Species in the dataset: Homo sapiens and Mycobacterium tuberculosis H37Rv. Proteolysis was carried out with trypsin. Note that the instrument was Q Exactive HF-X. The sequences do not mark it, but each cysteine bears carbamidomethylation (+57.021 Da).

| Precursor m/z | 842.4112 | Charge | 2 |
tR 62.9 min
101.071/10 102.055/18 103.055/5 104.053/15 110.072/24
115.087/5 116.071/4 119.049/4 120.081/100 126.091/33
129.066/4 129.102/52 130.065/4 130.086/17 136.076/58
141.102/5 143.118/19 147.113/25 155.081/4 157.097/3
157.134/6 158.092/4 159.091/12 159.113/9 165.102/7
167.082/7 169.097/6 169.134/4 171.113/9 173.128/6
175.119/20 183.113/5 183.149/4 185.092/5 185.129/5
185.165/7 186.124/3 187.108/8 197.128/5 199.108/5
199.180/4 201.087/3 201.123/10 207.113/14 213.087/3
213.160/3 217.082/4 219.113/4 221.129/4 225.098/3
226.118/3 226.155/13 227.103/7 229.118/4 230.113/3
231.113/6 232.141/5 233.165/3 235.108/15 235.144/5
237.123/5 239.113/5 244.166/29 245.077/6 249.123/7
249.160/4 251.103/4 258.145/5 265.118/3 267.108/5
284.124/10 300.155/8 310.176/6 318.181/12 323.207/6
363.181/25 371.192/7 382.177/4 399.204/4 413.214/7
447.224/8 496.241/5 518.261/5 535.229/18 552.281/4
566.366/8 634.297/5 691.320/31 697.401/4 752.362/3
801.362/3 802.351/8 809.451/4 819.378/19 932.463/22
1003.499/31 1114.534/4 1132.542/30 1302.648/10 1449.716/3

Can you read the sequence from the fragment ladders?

For the precursor at m/z 842.4112 in charge state 2+, the neutral mass is 1682.808 Da.

Starting from water plus a proton (19.018), the y series reads from the C-terminus:
y1 175.119: +156.101 = R
y2 232.141: +57.022 = G
y3 363.181: +131.040 = M
y5 535.229: +172.048 = a gap that may be D + G (this step gives no order)
y6 634.297: +99.068 = V
y7 691.320: +57.023 = G
y8 819.378: +128.058 = Q
y9 932.463: +113.085 = L/I
y10 1003.499: +71.036 = A
y11 1132.542: +129.043 = E
y? 1302.648: +170.106 = a gap that may be A + V, or G + L/I (this step gives no order)
y? 1449.716: +147.068 = F
From the last y ion to the intact peptide (MH+): 234.10 = a gap that may be A + Y, or F + S, or H + P (this step gives no order)

b ladder, read from the N-terminal end, beginning with a proton (1.007):
b2 235.108: +234.101 = a gap that may be A + Y, or F + S, or H + P (this step gives no order)
b3 382.177: +147.069 = F
b? 552.281: +170.104 = a gap that may be A + V, or G + L/I (this step gives no order)
b? 752.362: +200.081 = a gap that may be A + E (this step gives no order)

Together the steps give (234.101 Da)F(170.104 Da)EALQGV(172.048 Da)MGR, with each open stretch written as its mass. Read L as L or I.

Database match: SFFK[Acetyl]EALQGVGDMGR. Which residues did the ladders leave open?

- SF: calculated 234.100, observed 234.101
- K[Acetyl]: calculated 170.106, observed 170.104
- GD: calculated 172.048, observed 172.048
The peptide's calculated mass is 1682.809 Da.

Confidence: high, 90%
Interpreted peaks:
y1: 175.119
y2: 232.141
y3: 363.181
y5: 535.229
y6: 634.297
y7: 691.320
y8: 819.378
y9: 932.463
y10: 1003.499
y11: 1132.542
y12: 1302.648
y13: 1449.716
b2: 235.108
b3: 382.177
b4: 552.281
b6: 752.362
y1-NH3: 158.092
y8-H2O: 801.362
y8-NH3: 802.351
y11-H2O: 1114.534
a2: 207.113
int K[Acetyl]EA: 371.192
int FK[Acetyl]E: 447.224
int FK[Acetyl]EA: 518.261
immonium Q: 101.071
immonium E: 102.055
immonium M: 104.053
immonium F: 120.081
immonium K(ac)-NH3: 126.091
immonium K(ac): 143.118